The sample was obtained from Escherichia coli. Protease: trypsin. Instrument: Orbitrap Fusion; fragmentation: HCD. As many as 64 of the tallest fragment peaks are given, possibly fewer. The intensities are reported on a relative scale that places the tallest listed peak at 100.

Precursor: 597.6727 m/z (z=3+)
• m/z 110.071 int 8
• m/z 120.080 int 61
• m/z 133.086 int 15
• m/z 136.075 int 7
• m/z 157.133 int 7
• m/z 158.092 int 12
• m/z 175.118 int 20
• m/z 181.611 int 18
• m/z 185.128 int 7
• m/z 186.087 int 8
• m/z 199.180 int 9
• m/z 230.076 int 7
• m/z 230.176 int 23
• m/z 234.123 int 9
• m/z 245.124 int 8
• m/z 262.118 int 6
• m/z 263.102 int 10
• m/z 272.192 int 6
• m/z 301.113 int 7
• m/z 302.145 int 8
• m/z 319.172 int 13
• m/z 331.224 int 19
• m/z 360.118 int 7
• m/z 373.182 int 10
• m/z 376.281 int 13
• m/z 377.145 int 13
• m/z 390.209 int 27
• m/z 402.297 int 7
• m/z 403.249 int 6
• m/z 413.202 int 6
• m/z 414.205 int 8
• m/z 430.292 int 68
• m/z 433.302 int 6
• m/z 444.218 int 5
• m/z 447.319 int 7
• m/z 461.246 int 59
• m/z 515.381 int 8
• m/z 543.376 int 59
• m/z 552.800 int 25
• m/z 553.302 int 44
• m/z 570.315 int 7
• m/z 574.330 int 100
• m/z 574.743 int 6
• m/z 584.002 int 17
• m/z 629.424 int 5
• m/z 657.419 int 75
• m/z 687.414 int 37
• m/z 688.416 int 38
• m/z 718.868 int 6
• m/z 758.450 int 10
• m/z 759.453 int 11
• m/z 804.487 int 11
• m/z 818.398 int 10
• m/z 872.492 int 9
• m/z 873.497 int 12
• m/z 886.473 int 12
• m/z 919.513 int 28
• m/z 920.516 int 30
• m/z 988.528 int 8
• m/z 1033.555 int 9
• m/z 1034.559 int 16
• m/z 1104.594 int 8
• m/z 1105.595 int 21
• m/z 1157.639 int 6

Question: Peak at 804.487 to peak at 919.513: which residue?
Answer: Observed difference: 115.026. Matching residue: aspartate (D). Residue mass: 115.027.

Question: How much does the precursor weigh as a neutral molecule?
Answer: Computed: 1789.996 Da. Method: (m/z − 1.00728) × 3.

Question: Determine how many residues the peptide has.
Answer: 15 amino acid residues.

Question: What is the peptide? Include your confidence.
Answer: {"[+229.1629]-TVINFDNAIIAAGSR": "99%"}

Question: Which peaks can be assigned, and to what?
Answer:
immonium F: 120.080
internal AI-CO: 157.133
y1-NH3: 158.092
y1: 175.118
internal AI: 185.128
internal NA: 186.087
internal DN: 230.076
internal NF-CO: 234.123
y2-NH3: 245.124
internal NF: 262.118
internal FD: 263.102
internal DNA: 301.113
y3-NH3: 302.145
y3: 319.172
b1: 331.224
y4-NH3: 373.182
internal NFD: 377.145
y4: 390.209
a2: 402.297
b2: 430.292
y5-NH3: 444.218
y5: 461.246
a3: 515.381
b3: 543.376
y6: 574.330
b4: 657.419
y7: 687.414
y8: 758.450
b5: 804.487
y9: 872.492
b6: 919.513
b6 M+1: 920.516
b7: 1033.555
b8: 1104.594

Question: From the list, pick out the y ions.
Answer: y1, y3, y4, y5, y6, y7, y8 and y9.